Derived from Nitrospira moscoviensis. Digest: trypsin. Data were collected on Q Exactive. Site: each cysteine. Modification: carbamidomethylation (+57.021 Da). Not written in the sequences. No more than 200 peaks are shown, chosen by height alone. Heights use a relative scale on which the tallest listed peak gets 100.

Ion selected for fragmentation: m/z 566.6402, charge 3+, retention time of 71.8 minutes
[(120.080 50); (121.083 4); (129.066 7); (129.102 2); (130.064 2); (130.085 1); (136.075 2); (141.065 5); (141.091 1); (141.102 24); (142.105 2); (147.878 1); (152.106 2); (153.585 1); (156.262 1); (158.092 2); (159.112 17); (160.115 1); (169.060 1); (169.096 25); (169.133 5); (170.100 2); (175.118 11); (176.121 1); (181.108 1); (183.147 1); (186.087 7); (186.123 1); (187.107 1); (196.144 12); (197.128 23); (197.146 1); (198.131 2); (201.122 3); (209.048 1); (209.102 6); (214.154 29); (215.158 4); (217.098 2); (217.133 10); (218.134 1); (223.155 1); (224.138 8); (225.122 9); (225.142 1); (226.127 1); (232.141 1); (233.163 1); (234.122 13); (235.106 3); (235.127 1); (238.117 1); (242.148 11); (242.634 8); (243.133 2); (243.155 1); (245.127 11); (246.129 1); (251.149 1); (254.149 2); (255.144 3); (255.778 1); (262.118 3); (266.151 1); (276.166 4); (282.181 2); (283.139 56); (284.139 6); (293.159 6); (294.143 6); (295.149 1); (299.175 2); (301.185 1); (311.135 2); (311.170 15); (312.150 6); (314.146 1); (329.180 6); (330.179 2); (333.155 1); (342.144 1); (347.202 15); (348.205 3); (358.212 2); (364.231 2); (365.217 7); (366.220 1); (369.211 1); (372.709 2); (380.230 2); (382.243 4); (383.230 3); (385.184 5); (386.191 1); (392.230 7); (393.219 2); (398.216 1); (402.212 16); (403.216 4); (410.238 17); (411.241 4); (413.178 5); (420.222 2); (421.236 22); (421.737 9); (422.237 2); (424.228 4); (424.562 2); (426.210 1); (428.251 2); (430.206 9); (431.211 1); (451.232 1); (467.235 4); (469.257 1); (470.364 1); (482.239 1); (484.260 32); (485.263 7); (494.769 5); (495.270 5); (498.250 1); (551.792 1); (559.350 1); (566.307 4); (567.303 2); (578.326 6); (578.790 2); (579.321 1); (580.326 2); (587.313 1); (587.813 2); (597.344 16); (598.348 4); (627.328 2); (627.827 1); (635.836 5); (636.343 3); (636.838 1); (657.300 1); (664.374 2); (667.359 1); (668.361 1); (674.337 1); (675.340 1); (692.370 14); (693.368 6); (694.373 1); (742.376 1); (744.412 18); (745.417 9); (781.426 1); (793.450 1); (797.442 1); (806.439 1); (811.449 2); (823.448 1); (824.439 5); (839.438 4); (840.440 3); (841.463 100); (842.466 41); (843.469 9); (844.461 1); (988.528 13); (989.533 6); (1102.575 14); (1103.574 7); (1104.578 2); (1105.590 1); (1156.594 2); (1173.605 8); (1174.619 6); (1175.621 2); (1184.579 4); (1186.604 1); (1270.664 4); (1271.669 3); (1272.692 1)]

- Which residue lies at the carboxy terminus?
  Arginine, R.

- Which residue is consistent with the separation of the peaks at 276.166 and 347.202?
  Difference 71.036, in line with alanine (A) (residue mass 71.037).

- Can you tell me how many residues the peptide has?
  A total of 15 residues.

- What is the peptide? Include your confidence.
  #1 QLSVPANFPFIHATR (prob. 0.99)

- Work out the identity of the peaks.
  y1 = 175.12 | y2 = 276.17 | y3 = 347.20 | y4 = 484.26 | y4++ = 242.63 | y5 = 597.34 | y5++ = 299.18 | y6 = 744.41 | y6++ = 372.71 | y7 = 841.46 | y7++ = 421.24 | y8 = 988.53 | y8++ = 494.77 | y9 = 1102.58 | y9++ = 551.79 | y10 = 1173.61 | y10++ = 587.31 | y11 = 1270.66 | y11++ = 635.84 | b2 = 242.15 | b3 = 329.18 | b4 = 428.25 | y1-NH3 = 158.09 | y3-NH3 = 330.18 | y4-NH3 = 467.24 | y4-NH3++ = 234.12 | y7-H2O = 823.45 | y7-NH3 = 824.44 | y10-NH3 = 1156.59 | y10-NH3++ = 578.79 | y11-NH3++ = 627.33 | b2-H2O = 224.14 | b2-NH3 = 225.12 | b3-H2O = 311.17 | b3-NH3 = 312.15 | b4-H2O = 410.24 | b6-H2O = 578.33 | b7-H2O = 692.37 | b8-H2O = 839.44 | b12-H2O++ = 667.36 | a2 = 214.15 | a3 = 301.19 | internal PA-CO = 141.10 | internal SV-CO = 159.11 | internal PA = 169.10 | internal VP-CO = 169.13 | internal HA-CO = 181.11 | internal AN = 186.09 | internal SV = 187.11 | internal VP = 197.13 | internal LS = 201.12 | internal HA = 209.10 | internal FP-CO = 217.13 | internal IH-CO = 223.16 | internal FP = 245.13 | internal IH = 251.15 | internal NF = 262.12 | internal PAN = 283.14 | internal ANF = 333.16 | internal PFI = 358.21 | internal FIH = 398.22 | internal PANF = 430.21 | internal FIHA = 469.26 | internal PFIH = 495.27 | internal PFIHA = 566.31 | F immonium = 120.08 | F immonium iso1 = 121.08 | internal PA-CO iso1 = 142.11 | internal SV-CO iso1 = 160.12 | internal PA iso1 = 170.10 | y1 iso1 = 176.12 | internal VP iso1 = 198.13 | a2 iso1 = 215.16 | internal FP-CO iso1 = 218.13 | b2-H2O iso1 = 225.14 | b2-NH3 iso1 = 226.13 | y4++ iso1 = 243.13 | internal FP iso1 = 246.13 | y3 iso1 = 348.21 | b4-H2O iso1 = 411.24 | y7++ iso1 = 421.74 | y7++ iso2 = 422.24 | internal PANF iso1 = 431.21 | y4 iso1 = 485.26 | y10++ iso1 = 587.81 | y5 iso1 = 598.35 | y11-NH3++ iso1 = 627.83 | y11++ iso1 = 636.34 | b7-H2O iso1 = 693.37 | b7-H2O iso2 = 694.37 | y6 iso1 = 745.42 | b8-H2O iso1 = 840.44 | y7 iso1 = 842.47 | y7 iso2 = 843.47 | y8 iso1 = 989.53 | y9 iso1 = 1103.57 | y9 iso2 = 1104.58 | y9 iso3 = 1105.59 | y11 iso1 = 1271.67

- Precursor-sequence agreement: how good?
  Compared with the calculated m/z (566.6423), the error amounts to -3.6 ppm.

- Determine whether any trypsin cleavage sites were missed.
  None.

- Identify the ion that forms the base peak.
  The signal at m/z 841.463 is annotated y7: the last 7 residues (PFIHATR), charge 1+.

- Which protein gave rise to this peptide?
  Xaa-Pro aminopeptidase (pepP, A0A0K2GFL6), residues 103 to 117.